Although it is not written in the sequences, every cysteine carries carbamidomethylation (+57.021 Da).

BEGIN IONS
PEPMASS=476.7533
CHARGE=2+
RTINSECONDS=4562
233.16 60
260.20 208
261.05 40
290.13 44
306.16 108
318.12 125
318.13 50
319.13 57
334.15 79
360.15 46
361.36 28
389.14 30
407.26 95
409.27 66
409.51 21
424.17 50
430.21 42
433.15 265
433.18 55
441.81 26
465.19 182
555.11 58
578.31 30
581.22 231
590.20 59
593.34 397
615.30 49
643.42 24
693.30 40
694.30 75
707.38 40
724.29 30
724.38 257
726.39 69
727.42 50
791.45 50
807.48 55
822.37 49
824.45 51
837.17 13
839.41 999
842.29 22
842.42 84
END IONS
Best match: IDMWFLK (near certain)
Modifications: none
Elemental formula: C47H69N9O10S
Monoisotopic mass: 951.4888 Da
Precursor error: +3.4 ppm
Measured neutral mass: 951.492 Da
Residues whose order the peaks leave open: L6-K7
Matched peaks: 260.20: y2, 407.26: y3, 593.34: y4, 724.38: y5, 839.41: y6, 360.15: b3, 693.30: b5, 822.37: y6-NH3, 306.16: int(WF-CO), 334.15: int(WF), 433.15: int(DMW), 465.19: int(MWF)

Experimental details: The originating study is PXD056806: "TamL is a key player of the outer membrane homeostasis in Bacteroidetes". The sample was sourced from Flavobacterium johnsoniae. Sample conditions: medium: CYE medium. Peptides were produced with trypsin as the protease. Instrument used: timsTOF Pro.